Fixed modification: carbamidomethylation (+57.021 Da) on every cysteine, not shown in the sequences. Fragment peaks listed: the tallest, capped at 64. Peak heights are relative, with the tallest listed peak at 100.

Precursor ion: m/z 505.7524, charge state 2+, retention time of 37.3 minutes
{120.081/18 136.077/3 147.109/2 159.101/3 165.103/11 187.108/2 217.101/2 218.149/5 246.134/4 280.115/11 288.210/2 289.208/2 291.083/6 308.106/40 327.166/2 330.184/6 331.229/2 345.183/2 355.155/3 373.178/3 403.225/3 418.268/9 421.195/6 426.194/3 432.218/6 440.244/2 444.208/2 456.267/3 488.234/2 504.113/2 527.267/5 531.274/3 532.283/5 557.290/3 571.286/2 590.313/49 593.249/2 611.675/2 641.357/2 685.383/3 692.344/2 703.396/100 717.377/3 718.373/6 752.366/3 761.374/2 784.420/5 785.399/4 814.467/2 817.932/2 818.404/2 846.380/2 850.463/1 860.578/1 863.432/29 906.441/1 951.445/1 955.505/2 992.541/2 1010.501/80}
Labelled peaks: 120.081 is imm(F), 218.149 is y(2), 280.115 is a(2), 308.106 is b(2), 331.229 is y(3), 418.268 is y(4), 421.195 is b(3), 432.218 is y(8)^2, 590.313 is y(6), 593.249 is b(5), 685.383 is y(7)-H2O, 703.396 is y(7), 846.380 is b(8)-H2O, 863.432 is y(8), 1010.501 is precursor
Proposed peptide: FCLGDSLAK
Reliability: high, 99%
PTMs: only the fixed ones
Chemical formula: C44H71N11O14S
Calculated monoisotopic mass: 1009.4903 Da
Bonds covered: 6 of 8
Precursor neutral mass: 1009.490 Da
Order taken from the database: G4-D5, A8-K9

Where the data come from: enzyme=trypsin.